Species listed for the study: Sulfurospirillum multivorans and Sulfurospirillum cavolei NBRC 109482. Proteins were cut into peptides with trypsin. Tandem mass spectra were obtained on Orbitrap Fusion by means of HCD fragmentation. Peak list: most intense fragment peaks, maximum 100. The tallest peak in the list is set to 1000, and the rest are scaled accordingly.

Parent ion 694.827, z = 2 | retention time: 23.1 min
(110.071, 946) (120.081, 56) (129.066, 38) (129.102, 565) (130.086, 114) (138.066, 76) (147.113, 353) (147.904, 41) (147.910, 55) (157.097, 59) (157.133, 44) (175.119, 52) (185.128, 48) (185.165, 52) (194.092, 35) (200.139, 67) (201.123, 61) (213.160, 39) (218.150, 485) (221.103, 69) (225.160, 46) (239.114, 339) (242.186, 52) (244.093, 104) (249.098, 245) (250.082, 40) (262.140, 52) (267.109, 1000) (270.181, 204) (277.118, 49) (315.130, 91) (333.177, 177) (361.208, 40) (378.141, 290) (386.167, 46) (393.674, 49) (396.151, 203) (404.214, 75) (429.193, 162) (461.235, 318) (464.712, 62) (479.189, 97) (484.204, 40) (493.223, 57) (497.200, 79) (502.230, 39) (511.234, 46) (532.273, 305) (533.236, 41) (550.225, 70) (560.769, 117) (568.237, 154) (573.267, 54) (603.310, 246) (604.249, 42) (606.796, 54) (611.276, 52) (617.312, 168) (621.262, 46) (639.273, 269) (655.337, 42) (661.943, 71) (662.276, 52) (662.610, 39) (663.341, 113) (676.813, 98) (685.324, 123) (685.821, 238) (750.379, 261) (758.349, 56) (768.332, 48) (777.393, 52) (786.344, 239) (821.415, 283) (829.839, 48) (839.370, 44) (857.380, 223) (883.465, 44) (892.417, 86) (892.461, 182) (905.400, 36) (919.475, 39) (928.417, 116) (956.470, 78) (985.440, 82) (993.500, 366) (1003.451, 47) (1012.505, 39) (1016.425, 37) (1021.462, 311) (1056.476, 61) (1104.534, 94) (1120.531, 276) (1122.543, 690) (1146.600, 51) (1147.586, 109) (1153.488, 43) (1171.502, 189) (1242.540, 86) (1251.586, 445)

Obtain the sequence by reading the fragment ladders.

From precursor m/z 694.827 and charge 2+, the neutral mass comes to 1387.639 Da.

Beginning at water plus a proton (19.018), read the y ions from the C-terminus:
y1 147.113: +128.095 = K
y2 218.150: +71.037 = A
y3 333.177: +115.027 = D
y4 404.214: +71.037 = A
y5 461.235: +57.021 = G
y6 532.273: +71.038 = A
y7 603.310: +71.037 = A
y8 750.379: +147.069 = F
y9 821.415: +71.036 = A
y10 892.461: +71.046 = A
y11 993.500: +101.039 = T
y12 1122.543: +129.043 = E
y13 1251.586: +129.043 = E
Interval from the last y ion to the full peptide (MH+): 137.06 = H

b ions, from the N-terminus, starting at a proton (1.007):
b2 267.109: +266.102 = a gap that may be E + H (this step gives no order)
b3 396.151: +129.042 = E
b4 497.200: +101.049 = T
b5 568.237: +71.037 = A
b6 639.273: +71.036 = A
b7 786.344: +147.071 = F
b8 857.380: +71.036 = A
b9 928.417: +71.037 = A
b10 985.440: +57.023 = G
b11 1056.476: +71.036 = A
b12 1171.502: +115.026 = D
b13 1242.540: +71.038 = A
What remains between the final b ion and the whole peptide (MH+, less water)? 128.10 = K

The assignment is HEETAAFAAGADAK, and calculation gives its mass as 1387.637 Da.

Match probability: 99%
Peak assignments: imm(H) = 110.071, imm(F) = 120.081, internal-AG = 129.066, y1-H2O+ = 129.102, y1-NH3+ = 130.086, y1+ = 147.113, y2-H2O+ = 200.139, y2-NH3+ = 201.123, y2+ = 218.150, a2+ = 239.114, internal-GAD = 244.093, b2-H2O+ = 249.098, b2+ = 267.109, internal-AGAD = 315.130, y3+ = 333.177, b3-H2O+ = 378.141, b7++ = 393.674, b3+ = 396.151, y4+ = 404.214, b8++ = 429.193, y5+ = 461.235, b9++ = 464.712, b4-H2O+ = 479.189, b10++ = 493.223, b4+ = 497.200, y6+ = 532.273, b5-H2O+ = 550.225, b5+ = 568.237, y7+ = 603.310, a6+ = 611.276, b6-H2O+ = 621.262, b6+ = 639.273, p-H2O++ = 685.821, y8+ = 750.379, a7+ = 758.349, b7-H2O+ = 768.332, b7+ = 786.344, y9+ = 821.415, b8-H2O+ = 839.370, b8+ = 857.380, y10+ = 892.461, b9+ = 928.417, b10+ = 985.440, y11+ = 993.500, b11+ = 1056.476, y12-H2O+ = 1104.534, y12+ = 1122.543, b12-H2O+ = 1153.488, b12+ = 1171.502, b13+ = 1242.540, y13+ = 1251.586